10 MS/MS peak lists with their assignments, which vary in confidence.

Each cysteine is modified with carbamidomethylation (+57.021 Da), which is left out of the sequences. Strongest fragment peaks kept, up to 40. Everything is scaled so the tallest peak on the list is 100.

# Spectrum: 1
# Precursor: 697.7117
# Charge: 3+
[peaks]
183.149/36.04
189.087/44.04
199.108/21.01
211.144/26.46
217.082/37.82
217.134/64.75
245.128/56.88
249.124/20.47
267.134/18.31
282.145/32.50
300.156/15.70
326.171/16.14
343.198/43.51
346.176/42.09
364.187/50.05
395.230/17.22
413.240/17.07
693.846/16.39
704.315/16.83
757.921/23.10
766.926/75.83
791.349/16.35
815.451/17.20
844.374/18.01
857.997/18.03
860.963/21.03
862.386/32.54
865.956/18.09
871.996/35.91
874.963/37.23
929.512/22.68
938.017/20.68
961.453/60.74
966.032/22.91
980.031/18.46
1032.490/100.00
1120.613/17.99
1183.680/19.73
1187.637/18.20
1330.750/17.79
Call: SEPTTLFKTASALRSSAPLN [possible, 60%]
Peak identities: 364.187 y7-NH3^2; 189.087 a2; 343.198 y3; 217.082 b2; 874.963 b17^2; 282.145 int PTT-H2O; 929.512 y18-NH3^2; 938.017 y18^2; 980.031 b19^2; 1187.637 y12; 865.956 b17-H2O^2; 413.240 int PTTL; 326.171 y3-NH3; 300.156 int PTT

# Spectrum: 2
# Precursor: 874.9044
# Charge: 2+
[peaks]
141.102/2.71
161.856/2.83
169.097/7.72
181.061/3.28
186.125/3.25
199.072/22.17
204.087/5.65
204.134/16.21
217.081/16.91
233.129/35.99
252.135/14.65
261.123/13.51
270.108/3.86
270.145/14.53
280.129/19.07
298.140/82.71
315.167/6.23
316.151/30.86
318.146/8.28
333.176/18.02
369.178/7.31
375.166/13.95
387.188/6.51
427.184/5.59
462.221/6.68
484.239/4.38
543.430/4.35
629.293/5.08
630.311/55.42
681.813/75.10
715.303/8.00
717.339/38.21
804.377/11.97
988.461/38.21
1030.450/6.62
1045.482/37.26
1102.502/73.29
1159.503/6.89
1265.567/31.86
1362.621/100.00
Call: ESVAPYGGPSSSPAEEGK [confident, 99%]
Modifications: none | Bond coverage: 13 of 17 | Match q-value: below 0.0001 | Taxon: Mus musculus
Peak identities: 1362.621 y14; 298.140 b3-H2O; 681.813 y14^2; 1102.502 y12; 630.311 y6; 717.339 y7; 988.461 y10; 1045.482 y11; 233.129 int PY-CO; 1265.567 y13; 316.151 b3; 199.072 b2-H2O; 333.176 y3; 217.081 b2; 204.134 y2; 375.166 int PYGG; 261.123 int PY; 804.377 y8; 318.146 int PYG; 169.097 int AP; 369.178 b4-H2O; 462.221 y4; 387.188 b4; 315.167 y3-H2O; 427.184 int PAEE; 629.293 b6-H2O; 484.239 b5; 186.125 y2-H2O; 141.102 int AP-CO

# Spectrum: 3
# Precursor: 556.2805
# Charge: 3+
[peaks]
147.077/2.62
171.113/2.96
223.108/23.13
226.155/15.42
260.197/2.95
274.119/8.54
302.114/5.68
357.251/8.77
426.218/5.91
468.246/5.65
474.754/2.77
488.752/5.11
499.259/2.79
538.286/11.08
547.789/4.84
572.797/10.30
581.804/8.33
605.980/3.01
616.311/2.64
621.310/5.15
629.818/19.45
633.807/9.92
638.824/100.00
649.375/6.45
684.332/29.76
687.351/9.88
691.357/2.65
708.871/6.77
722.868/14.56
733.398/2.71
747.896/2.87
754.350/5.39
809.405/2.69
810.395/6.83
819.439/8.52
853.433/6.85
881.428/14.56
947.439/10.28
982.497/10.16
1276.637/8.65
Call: (pyro)-QLKDHSRGAVSNPAFG [probable, 90%]
Modifications: cyclisation to pyroglutamate on the N-terminus | Bond coverage: 7 of 15 | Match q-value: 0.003 | Taxon: Mus musculus
Peak identities: 638.824 b12^2; 223.108 y2; 629.818 b12-H2O^2; 722.868 b14^2; 538.286 b10^2; 572.797 b11-H2O^2; 687.351 b13^2; 1276.637 b12; 581.804 b11^2; 468.246 b4; 488.752 b9^2; 171.113 int AV

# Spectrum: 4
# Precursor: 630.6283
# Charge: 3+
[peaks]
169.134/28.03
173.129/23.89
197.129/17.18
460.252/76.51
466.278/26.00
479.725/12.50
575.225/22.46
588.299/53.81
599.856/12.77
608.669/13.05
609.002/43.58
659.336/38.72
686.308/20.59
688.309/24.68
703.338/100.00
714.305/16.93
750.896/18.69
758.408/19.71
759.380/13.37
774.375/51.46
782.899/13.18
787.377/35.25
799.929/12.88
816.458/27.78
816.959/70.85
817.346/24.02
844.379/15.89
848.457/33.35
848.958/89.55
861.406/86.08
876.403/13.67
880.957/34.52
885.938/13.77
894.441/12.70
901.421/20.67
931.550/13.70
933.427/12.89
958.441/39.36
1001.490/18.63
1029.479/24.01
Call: DGDMRLVNGASANEGRVE [confident, 99%]
Modifications: none | Bond coverage: 9 of 17 | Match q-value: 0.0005 | Taxon: Mus musculus
Peak identities: 703.338 y6; 861.406 y8; 460.252 y4; 774.375 y7; 958.441 b9; 787.377 b7; 688.309 b6; 1029.479 b10; 575.225 b5; 901.421 b8; 686.308 y6-NH3; 1001.490 a10; 844.379 y8-NH3; 759.380 a7; 479.725 b9^2

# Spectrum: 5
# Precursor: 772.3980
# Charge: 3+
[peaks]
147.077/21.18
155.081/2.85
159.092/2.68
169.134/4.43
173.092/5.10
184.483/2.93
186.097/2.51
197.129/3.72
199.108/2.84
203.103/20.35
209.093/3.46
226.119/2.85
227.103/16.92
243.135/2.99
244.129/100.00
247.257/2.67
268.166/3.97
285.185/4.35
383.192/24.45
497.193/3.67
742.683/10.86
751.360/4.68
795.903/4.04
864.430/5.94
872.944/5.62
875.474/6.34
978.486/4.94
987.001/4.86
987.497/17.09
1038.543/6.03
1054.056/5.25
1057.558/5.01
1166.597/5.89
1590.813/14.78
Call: RKGEQIYYAGPVNNPGLDVPQ [probable, 90%]
Modifications: none | Bond coverage: 8 of 20 | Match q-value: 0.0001 | Taxon: Mus musculus
Peak identities: 244.129 y2; 383.192 int PGLD; 147.077 y1; 227.103 y2-NH3; 1590.813 b14; 875.474 b7; 1038.543 b8; 864.430 b16-NH3^2; 1166.597 b10; 872.944 b16^2; 978.486 b18-NH3^2; 987.001 b18^2; 169.134 int PV-CO; 795.903 b14^2; 268.166 int PGL; 197.129 int PV; 226.119 y2-H2O; 155.081 int GP

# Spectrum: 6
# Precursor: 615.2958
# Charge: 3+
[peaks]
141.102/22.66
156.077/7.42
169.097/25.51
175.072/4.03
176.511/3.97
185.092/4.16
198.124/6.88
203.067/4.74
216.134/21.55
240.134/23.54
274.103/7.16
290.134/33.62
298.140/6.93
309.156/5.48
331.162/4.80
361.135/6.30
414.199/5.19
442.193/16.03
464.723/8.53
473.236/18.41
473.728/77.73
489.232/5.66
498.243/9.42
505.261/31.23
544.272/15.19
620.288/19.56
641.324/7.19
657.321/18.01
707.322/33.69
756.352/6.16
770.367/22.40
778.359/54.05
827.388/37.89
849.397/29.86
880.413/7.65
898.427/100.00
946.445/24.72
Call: AGPEAKSDAAPAASDSKPSS [confident, 99%]
Modifications: none | Bond coverage: 10 of 19 | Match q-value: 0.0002 | Taxon: Mus musculus
Peak identities: 898.427 b10; 473.728 y10^2; 778.359 y8; 827.388 b9; 707.322 y7; 290.134 y3; 505.261 y5; 849.397 y9; 169.097 int AP; 946.445 y10; 240.134 int AAP; 141.102 int AP-CO; 216.134 int KS; 620.288 y6; 442.193 int PAASD; 498.243 b11^2; 464.723 y10-H2O^2; 880.413 b10-H2O; 641.324 b7; 274.103 int SDA; 298.140 int PEA; 198.124 a3; 361.135 int ASDS; 756.352 b8; 414.199 b9^2; 331.162 int KSD; 203.067 int SD; 185.092 int PS; 175.072 y2-H2O

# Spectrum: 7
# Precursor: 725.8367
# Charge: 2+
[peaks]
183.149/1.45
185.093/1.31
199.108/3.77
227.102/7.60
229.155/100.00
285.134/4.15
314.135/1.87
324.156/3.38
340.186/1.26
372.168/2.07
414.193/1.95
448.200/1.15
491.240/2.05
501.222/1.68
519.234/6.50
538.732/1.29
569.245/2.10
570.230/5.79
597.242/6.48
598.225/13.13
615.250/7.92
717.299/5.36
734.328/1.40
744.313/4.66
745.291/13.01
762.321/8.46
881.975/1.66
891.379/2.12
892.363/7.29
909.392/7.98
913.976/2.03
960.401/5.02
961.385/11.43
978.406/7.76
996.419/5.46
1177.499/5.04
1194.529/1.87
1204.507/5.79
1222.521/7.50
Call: QDAYHFFSPEPL [probable, 90%]
Modifications: none | Bond coverage: 5 of 11 | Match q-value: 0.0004 | Taxon: Mus musculus
Peak identities: 229.155 y2; 598.225 b5-NH3; 745.291 b6-NH3; 762.321 b6; 909.392 b7; 615.250 b5; 978.406 b8-H2O; 227.102 int PE; 1222.521 b10; 892.363 b7-NH3; 519.234 int AYHF; 597.242 b5-H2O; 1204.507 b10-H2O; 996.419 b8; 744.313 b6-H2O; 285.134 int HF; 199.108 int PE-CO; 324.156 int PEP; 891.379 b7-H2O; 372.168 int AYH; 1194.529 a10; 314.135 int SPE; 734.328 a6; 185.093 int SP; 538.732 b9-NH3^2; 340.186 y3-H2O; 448.200 int YHF

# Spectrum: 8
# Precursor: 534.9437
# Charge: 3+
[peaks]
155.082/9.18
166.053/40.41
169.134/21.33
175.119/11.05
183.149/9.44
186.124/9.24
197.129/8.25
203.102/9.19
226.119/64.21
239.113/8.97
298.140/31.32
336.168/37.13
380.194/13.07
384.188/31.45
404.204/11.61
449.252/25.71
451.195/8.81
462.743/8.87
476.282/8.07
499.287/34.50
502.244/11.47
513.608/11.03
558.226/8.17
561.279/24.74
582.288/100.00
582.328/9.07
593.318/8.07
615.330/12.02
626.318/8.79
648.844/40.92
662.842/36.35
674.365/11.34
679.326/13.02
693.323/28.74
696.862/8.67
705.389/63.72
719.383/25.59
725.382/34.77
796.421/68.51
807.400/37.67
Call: VGKVDPEAPQPTHID [probable, 90%]
Modifications: none | Bond coverage: 5 of 14 | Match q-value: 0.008 | Taxon: Mus musculus
Peak identities: 582.288 y5; 796.421 b8; 807.400 y7; 336.168 int PTH; 725.382 b7; 499.287 b5; 384.188 y3; 298.140 int PEA; 693.323 y6-NH3; 449.252 int PTHI; 561.279 int PQPTH; 404.204 y7^2; 674.365 int PQPTHI

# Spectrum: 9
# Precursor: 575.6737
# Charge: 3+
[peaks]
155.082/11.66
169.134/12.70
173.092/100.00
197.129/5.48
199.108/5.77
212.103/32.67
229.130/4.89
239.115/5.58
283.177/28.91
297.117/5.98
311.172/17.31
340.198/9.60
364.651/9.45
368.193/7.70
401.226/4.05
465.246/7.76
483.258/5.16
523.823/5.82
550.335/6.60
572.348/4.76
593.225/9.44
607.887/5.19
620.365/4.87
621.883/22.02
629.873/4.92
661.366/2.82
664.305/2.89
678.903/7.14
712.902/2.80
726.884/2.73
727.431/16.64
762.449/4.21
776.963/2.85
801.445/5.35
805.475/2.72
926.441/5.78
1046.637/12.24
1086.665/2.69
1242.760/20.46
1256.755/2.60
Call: GVKKKAGYITPVPGGVGP [probable, 90%]
Modifications: none | Bond coverage: 6 of 17 | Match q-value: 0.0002 | Taxon: Mus musculus
Peak identities: 173.092 y2; 212.103 int PGG; 621.883 b12^2; 1242.760 b12; 311.172 y4-H2O; 727.431 b15^2; 169.134 int PV-CO; 1046.637 b10; 155.082 y2-H2O; 368.193 int PGGVG; 523.823 b10^2; 199.108 int TP; 197.129 int PV; 483.258 y6; 572.348 b11^2; 776.963 b16^2; 805.475 b17^2

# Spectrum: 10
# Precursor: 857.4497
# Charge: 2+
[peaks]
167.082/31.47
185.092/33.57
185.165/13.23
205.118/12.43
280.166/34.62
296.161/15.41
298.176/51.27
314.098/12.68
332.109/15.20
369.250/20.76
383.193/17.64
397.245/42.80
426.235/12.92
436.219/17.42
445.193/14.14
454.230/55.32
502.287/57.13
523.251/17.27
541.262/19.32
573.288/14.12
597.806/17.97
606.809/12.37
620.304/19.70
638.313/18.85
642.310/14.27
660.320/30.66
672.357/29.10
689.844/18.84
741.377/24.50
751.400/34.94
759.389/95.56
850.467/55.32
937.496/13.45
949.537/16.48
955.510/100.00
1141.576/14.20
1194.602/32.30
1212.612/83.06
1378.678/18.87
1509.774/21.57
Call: VKDSELSPPTSAPSLVS [probable, 90%]
Modifications: none | Bond coverage: 5 of 16 | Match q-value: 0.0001 | Taxon: Mus musculus
Peak identities: 955.510 y10; 759.389 b7; 1212.612 b12; 502.287 y5; 454.230 int PPTSA; 298.176 int LSP; 397.245 int PSLV; 280.166 int LSP-H2O; 185.092 int SP; 1194.602 b12-H2O; 167.082 int SP-H2O; 672.357 b6; 741.377 b7-H2O; 1509.774 b15; 541.262 b5-H2O; 1378.678 b14-H2O; 689.844 b14-H2O^2; 597.806 b12-H2O^2; 383.193 int SPPT; 296.161 int PPT; 332.109 int DSE; 1141.576 b11; 445.193 int DSEL; 937.496 y10-H2O; 314.098 int DSE-H2O; 205.118 y2; 606.809 b12^2

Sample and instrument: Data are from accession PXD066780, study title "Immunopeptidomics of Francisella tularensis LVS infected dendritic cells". MHC-II (I-Ab) complexes were immunoprecipitated with Y-3P antibody, acid-eluted and cleaned by SCX and C18 solid-phase extraction. Bacterial pellets were lysed in SDC and digested with Lys-C/trypsin. Nano-LC C18 reversed phase with positive-mode HCD DDA on a Q Exactive. Take into account that no protease digestion was applied to these peptides. Which instrument? Q Exactive.